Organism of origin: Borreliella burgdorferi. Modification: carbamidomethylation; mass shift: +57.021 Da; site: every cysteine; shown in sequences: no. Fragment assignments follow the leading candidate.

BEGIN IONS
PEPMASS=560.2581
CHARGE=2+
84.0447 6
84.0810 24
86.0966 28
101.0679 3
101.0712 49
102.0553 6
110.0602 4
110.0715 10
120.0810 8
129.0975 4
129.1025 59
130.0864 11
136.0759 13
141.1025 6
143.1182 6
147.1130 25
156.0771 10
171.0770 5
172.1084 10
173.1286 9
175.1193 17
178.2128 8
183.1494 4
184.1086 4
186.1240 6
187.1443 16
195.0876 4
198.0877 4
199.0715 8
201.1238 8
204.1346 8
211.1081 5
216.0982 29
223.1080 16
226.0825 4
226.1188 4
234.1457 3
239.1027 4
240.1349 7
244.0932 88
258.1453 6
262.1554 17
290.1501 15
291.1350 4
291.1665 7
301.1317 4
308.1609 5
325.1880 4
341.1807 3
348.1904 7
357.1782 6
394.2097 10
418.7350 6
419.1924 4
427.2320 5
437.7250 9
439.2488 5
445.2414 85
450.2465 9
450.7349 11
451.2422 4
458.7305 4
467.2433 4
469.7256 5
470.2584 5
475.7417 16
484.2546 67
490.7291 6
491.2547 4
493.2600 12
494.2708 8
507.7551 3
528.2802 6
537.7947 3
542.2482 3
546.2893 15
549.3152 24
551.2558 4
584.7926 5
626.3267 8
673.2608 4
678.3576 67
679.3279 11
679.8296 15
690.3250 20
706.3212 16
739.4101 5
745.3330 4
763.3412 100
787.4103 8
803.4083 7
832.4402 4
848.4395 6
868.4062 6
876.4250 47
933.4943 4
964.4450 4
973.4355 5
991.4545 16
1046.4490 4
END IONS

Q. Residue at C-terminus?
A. The residue is lysine (K).

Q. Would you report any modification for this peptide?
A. Yes. To report: acetylation on the N-terminus, phosphorylation on Y5 and oxidation on M7.

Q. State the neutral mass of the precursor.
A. From (m/z − 1.00728) × 2 we get 1118.502 Da.

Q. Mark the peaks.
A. [(84.0810, "Imm-K-NH3"), (86.0966, "Imm-L/I"), (129.1025, "y1-H2O"), (130.0864, "y1-NH3"), (136.0759, "Imm-Y"), (147.1130, "y1"), (216.0982, "a2"), (226.0825, "b2-H2O"), (244.0932, "b2"), (357.1782, "b3"), (470.2584, "b4"), (551.2558, "p-H2O²⁺"), (763.3412, "y5"), (876.4250, "y6"), (973.4355, "b7")]

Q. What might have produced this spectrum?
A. [Acetyl]-NSILY[Phospho]LM[Oxidation]K [near certain, 98%]